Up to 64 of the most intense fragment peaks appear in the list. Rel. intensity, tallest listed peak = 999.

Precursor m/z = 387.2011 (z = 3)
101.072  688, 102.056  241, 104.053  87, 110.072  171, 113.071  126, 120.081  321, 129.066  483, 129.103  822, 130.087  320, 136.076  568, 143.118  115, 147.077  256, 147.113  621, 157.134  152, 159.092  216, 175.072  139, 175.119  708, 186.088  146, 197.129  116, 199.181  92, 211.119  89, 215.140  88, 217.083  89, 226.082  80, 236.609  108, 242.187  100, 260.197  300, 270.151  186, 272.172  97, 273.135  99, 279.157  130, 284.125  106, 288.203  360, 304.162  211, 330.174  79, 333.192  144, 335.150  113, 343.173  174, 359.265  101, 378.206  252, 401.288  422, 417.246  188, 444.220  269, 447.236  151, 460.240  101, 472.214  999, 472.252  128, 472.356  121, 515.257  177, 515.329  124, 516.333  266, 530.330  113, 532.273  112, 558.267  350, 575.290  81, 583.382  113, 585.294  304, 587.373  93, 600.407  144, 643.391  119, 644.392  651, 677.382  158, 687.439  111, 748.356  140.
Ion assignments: 472.214 b4, 129.103 y1-H2O, 101.072 Imm-Q, 147.113 y1, 558.267 y4-NH3, 130.087 y1-NH3, 585.294 b5, 444.220 a4, 102.056 Imm-E, 159.092 Imm-W, 343.173 b3, 447.236 y3, 333.192 y2, 236.609 b4++, 211.119 b2-NH3, 575.290 y4
First choice: ARDELQNWK
Certainty: almost certain, 99%
Alternatives: n/a
Elemental formula: C50H78N16O16; Precursor mass error: +2.8 ppm

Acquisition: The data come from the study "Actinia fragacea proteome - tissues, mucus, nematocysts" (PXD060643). Sample from Actinia fragacea. Experimental condition: extract: SDT buffer protein extract, trypsin digest. Proteins were subjected to digestion with trypsin. Instrument and fragmentation method: Q Exactive HF, HCD.